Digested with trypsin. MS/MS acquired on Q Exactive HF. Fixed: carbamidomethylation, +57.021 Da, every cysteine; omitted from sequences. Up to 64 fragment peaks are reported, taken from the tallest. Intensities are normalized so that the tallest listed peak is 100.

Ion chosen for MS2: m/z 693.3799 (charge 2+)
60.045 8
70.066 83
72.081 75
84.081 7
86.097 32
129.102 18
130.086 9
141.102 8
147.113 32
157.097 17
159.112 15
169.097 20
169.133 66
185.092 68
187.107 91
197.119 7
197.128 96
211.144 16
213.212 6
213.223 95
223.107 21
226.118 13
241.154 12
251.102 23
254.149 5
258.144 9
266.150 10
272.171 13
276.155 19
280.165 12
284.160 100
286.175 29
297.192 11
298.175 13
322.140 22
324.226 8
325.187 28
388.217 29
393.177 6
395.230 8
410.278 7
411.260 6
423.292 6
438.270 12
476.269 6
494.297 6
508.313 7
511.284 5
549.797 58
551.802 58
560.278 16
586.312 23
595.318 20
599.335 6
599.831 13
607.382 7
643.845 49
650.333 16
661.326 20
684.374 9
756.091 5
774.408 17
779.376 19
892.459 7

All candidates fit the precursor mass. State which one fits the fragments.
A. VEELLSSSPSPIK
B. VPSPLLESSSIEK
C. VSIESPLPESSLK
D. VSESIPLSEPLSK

Candidate B: VPSPLLESSSIEK.

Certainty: confident, 99%
Assigned peaks: 60.045 S immonium, 70.066 P immonium, 72.081 V immonium, 84.081 K-17 immonium, 86.097 L/I immonium, 129.102 y1-18, 130.086 y1-17, 147.113 y1, 157.097 int(PS-28), 169.133 a2, 185.092 int(PS), 197.128 b2, 211.144 int(PL), 258.144 y2-18, 266.150 b3-18, 276.155 y2, 280.165 int(SPL-18), 284.160 b3, 298.175 int(SPL), 324.226 int(PLL), 395.230 int(PSPL), 411.260 int(SPLL), 476.269 y4, 494.297 b5, 508.313 int(PSPLL), 551.802 y10^2, 586.312 y11-18^2, 595.318 y11^2, 607.382 b6, 643.845 y12^2, 650.333 y6, 684.374 prec-18^2, 779.376 y7, 892.459 y8